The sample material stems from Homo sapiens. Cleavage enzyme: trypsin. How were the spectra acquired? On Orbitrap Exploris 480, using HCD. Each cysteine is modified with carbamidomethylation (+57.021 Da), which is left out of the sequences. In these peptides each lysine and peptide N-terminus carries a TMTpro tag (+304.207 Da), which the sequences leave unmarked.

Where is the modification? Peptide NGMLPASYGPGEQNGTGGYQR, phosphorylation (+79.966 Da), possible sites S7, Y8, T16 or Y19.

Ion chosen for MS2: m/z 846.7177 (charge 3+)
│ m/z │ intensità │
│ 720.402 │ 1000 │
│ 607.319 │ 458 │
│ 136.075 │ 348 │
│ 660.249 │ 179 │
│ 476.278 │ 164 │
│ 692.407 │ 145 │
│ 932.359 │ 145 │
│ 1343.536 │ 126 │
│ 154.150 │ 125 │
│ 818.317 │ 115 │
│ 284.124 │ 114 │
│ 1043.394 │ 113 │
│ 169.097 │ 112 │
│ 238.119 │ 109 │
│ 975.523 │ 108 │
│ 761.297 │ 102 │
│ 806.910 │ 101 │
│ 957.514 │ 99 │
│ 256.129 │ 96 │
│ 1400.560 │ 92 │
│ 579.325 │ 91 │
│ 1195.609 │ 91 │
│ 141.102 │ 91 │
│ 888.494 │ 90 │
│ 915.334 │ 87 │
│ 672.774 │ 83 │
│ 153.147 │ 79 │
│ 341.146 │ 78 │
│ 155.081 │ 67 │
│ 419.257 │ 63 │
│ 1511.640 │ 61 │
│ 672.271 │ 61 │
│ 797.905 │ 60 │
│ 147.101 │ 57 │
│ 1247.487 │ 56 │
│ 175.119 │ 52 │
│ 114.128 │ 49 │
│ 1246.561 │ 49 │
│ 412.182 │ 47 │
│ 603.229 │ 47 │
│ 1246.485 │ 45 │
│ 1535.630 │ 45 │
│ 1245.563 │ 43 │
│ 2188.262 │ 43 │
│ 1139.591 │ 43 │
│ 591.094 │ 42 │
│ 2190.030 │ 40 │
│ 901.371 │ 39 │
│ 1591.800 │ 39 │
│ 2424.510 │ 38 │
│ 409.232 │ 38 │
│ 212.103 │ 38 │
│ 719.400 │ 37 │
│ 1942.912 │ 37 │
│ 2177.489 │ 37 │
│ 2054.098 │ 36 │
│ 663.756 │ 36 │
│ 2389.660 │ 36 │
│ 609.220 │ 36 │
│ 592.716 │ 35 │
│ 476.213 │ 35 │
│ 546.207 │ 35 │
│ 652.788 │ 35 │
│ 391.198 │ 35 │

The peptide is NGMLPASYGPGEQNGTGGY[Phospho]QR, with the modification on Y19. Ion(s) y3 at 546.207, y4 at 603.229 and y5 at 660.249: match for Y19, no match for T16. Placement on Y19 fits y5 at 660.249, y8 at 932.359 and y12 at 1343.536; placement on Y8 does not. There is a fit between y5 at 660.249, y8 at 932.359 and y12 at 1343.536 and Y19, and none between y5 at 660.249, y8 at 932.359 and y12 at 1343.536 and S7.

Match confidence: 99%
Peak labels: y1 at 175.12, y3 at 546.21, y4 at 603.23, y5 at 660.25, y6 at 761.30, y7 at 818.32, y8 at 932.36, y11 at 1246.49, y12 at 1343.54, y12++ at 672.27, y13 at 1400.56, b1 at 419.26, b2 at 476.28, b3 at 607.32, b4 at 720.40, b6 at 888.49, b7 at 975.52, b9 at 1195.61, y8-NH3 at 915.33, y9-NH3 at 1043.39, y12-NH3++ at 663.76, b7-H2O at 957.51, a3 at 579.33, a4 at 692.41, internal-PA-CO at 141.10, internal-GP at 155.08, internal-PA at 169.10, internal-GPG at 212.10, internal-PAS-H2O at 238.12, internal-PAS at 256.13, internal-PGE at 284.12, internal-GPGE at 341.15, internal-PGEQ at 412.18, internal-PASYG at 476.21, Imm-Y at 136.08, y12++ iso1 at 672.77, y11 iso1 at 1247.49